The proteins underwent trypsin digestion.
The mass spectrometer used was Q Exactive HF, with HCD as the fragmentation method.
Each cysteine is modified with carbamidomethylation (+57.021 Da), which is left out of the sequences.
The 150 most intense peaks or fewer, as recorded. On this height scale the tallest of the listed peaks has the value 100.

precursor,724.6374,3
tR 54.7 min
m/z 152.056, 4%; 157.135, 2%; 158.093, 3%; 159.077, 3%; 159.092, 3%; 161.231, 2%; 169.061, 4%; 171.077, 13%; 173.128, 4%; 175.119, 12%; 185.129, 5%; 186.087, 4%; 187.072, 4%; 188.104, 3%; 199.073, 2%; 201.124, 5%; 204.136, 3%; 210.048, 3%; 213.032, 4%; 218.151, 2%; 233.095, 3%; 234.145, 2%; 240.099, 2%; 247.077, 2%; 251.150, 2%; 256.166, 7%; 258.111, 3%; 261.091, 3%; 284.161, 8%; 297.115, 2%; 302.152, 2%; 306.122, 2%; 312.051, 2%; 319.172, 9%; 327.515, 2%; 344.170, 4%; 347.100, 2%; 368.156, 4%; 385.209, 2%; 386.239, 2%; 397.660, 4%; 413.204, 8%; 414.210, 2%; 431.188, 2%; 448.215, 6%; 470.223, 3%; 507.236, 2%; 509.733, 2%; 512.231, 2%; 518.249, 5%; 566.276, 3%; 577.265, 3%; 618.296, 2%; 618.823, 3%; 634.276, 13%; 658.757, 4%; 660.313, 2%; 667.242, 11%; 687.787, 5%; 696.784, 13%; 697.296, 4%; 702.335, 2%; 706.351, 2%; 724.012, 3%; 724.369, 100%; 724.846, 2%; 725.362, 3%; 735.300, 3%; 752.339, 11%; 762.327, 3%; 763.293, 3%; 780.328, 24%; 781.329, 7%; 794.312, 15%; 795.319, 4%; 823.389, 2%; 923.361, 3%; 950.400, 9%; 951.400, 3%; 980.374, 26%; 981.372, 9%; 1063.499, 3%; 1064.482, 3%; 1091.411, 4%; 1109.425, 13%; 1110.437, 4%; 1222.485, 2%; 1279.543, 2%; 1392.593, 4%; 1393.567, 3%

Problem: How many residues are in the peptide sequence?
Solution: Residue count: 21.

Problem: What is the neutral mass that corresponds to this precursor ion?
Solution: 2170.890 Da, i.e. (m/z − 1.00728) × 3.

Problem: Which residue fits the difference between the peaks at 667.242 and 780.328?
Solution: The separation is 113.086, consistent with leucine or isoleucine (L/I) at residue mass 113.084.

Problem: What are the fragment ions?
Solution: 175.12 y1 +R | 319.17 y3 +GS | 448.22 y4 +E | 577.27 y5 +E | 634.28 y6 +G | 794.31 y7 +C | 397.66 y7++ | 923.36 y8 +E | 980.37 y9 +G | 1109.43 y10 +E | 1222.49 y11 +L | 1279.54 y12 +G | 1392.59 y13 +P[+15.9949] | 696.78 y13++ | 187.07 b2 +GE | 667.24 b7 | 780.33 b8 +L | 950.40 b10 +P[+15.9949]G | 1063.50 b11 +L | 158.09 y1-NH3 | 302.15 y3-NH3 | 431.19 y4-NH3 | 1091.41 y10-H2O | 687.79 y13-H2O++ | 169.06 b2-H2O | 306.12 b3-H2O | 762.33 b8-H2O | 763.29 b8-NH3 | 159.08 a2 | 752.34 a8 | 171.08 int P[+15.9949]G | 284.16 int GLP[+15.9949] | 347.10 int GEC | 413.20 int P[+15.9949]GLE | 470.22 int P[+15.9949]GLEG | 414.21 int P[+15.9949]GLE M+1 | 781.33 b8 M+1 | 795.32 y7 M+1 | 951.40 b10 M+1 | 981.37 y9 M+1 | 1110.44 y10 M+1

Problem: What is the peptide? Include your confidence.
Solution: GEHGDNGLP[+15.9949]GLEGECGEEGSR
P(correct): 90%

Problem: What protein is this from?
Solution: Collagen alpha-1(IV) chain (emb-9, P17139, Caenorhabditis elegans), residues 964 to 984.